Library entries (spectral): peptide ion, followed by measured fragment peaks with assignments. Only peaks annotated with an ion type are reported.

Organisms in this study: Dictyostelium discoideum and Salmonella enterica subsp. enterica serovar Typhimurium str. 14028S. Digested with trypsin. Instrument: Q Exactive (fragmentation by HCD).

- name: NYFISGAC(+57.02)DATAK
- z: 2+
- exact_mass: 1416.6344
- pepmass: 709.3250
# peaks
[250.12] 100 a2
[880.38] 91 y9
[120.08] 75 imm F
[425.18] 74 b3
[278.11] 47 b2
[136.07] 46 imm Y
[993.46] 41 y10
[1140.54] 38 y11
[201.12] 34 y2-NH3
[793.34] 33 y8
[130.09] 27 y1-NH3
[147.11] 21 y1
[129.10] 12 y1-H2O
[390.23] 9 y4
[408.16] 8 b3-NH3
[319.20] 7 y3
END
Confidence: 99%

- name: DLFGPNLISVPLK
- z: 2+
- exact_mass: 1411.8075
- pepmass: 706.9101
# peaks
[201.12] 100 a2
[357.25] 97 y3
[120.08] 88 imm F
[229.12] 74 b2
[1037.64] 53 y10
[656.44] 39 y6
[490.81] 34 y9++
[543.35] 32 y5
[147.11] 32 y1
[980.61] 31 y9
[129.10] 22 y1-H2O
[130.09] 18 y1-NH3
[769.51] 13 y7
[269.12] 12 GPN internal
[325.19] 8 PNL internal
[883.56] 7 y8
[183.15] 7 PL-CO internal
[382.20] 7 GPNL internal
[212.10] 6 PN internal
[228.13] 5 NL internal
[260.20] 5 y2
[205.10] 5 FG internal
[438.27] 5 PNLI internal
[211.14] 5 PL internal
[757.39] 5 b7
[200.14] 4 NL-CO internal
[376.18] 4 b3
[456.32] 4 y4
END
Confidence: 99%

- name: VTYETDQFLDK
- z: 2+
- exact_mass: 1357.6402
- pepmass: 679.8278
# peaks
[136.08] 100 imm Y
[173.13] 65 a2
[866.42] 48 y7
[1158.52] 45 y9
[201.12] 41 b2
[265.12] 38 TY internal
[995.46] 37 y8
[237.12] 27 TY-CO internal
[262.14] 24 y2
[293.11] 21 YE internal
[147.11] 20 y1
[120.08] 16 imm F
[183.11] 16 b2-H2O
[650.34] 16 y5
[375.22] 13 y3
[522.29] 13 y4
[765.37] 13 y6
[129.10] 12 y1-H2O
[977.45] 10 y8-H2O
[346.17] 10 b3-H2O
[391.16] 6 DQF internal
[1259.56] 6 y10
[130.09] 5 y1-NH3
[492.21] 5 TDQF internal
[102.06] 4 imm E
[101.07] 4 imm Q
[244.13] 4 y2-H2O
[394.16] 4 TYE internal
[261.16] 4 FL internal
[570.76] 3 y9-H2O++
END
Confidence: 99%

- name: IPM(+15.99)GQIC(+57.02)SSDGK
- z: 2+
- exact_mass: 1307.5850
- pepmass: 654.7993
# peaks
[598.26] 100 y11++
[566.26] 49 y11-CH4SO++
[204.13] 34 y2
[951.41] 30 y9
[129.10] 22 y1-H2O
[622.80] 15 prec-CH4SO++
[147.11] 11 y1
[766.34] 11 y7
[186.12] 6 y2-H2O
[1098.44] 6 y10
[319.16] 5 y3
[589.25] 5 y11-H2O++
[493.23] 5 y5
[543.26] 5 b5
[183.15] 4 a2
[130.09] 4 y1-NH3
[211.14] 3 b2
[1195.51] 3 y11
END
Confidence: 99%

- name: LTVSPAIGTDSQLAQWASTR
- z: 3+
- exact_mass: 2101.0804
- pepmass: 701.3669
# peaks
[819.41] 100 y7
[620.31] 91 y5
[748.37] 91 y6
[434.23] 57 y4
[932.50] 50 y8
[159.09] 40 imm W
[197.13] 40 b2-H2O
[363.20] 39 y3
[215.14] 39 b2
[187.14] 36 a2
[169.10] 33 PA internal
[296.19] 28 b3-H2O
[175.12] 25 y1
[101.07] 24 imm Q
[256.13] 23 SPA internal
[1152.57] 20 b12-H2O
[365.68] 12 y6-H2O++
[664.40] 11 b7-H2O
[802.39] 11 y7-NH3
[282.18] 11 PAI internal
[216.10] 10 SQ internal
[731.35] 10 y6-NH3
[276.17] 10 y2
[187.11] 9 VS internal
[274.10] 9 GTD internal
[185.13] 9 AI internal
[1130.56] 9 y10-NH3
[1060.54] 9 y9
[201.12] 9 TV internal
[1245.59] 8 y11-NH3
[1170.59] 7 b12
[256.09] 7 GTD-H2O internal
[401.24] 7 b4
[173.13] 7 TV-CO internal
END
Confidence: 99%

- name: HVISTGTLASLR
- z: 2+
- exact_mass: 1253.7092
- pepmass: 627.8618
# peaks
[209.14] 100 a2
[1018.59] 100 y10
[237.13] 81 b2
[110.07] 55 imm H
[905.50] 35 y9
[332.21] 25 b3-H2O
[1117.65] 19 y11
[175.12] 14 y1
[350.22] 10 b3
[717.42] 9 y7
[818.47] 8 y8
[1000.58] 4 y10-H2O
[185.16] 3 VI-CO internal
[618.86] 3 prec-H2O++
[660.41] 2 y6
[419.24] 2 b4-H2O
[446.27] 2 y4
[559.35] 2 y5
[437.25] 2 b4
[375.23] 1 y3
[213.16] 1 VI internal
[358.21] 1 y3-NH3
[288.20] 1 y2
END
Confidence: 99%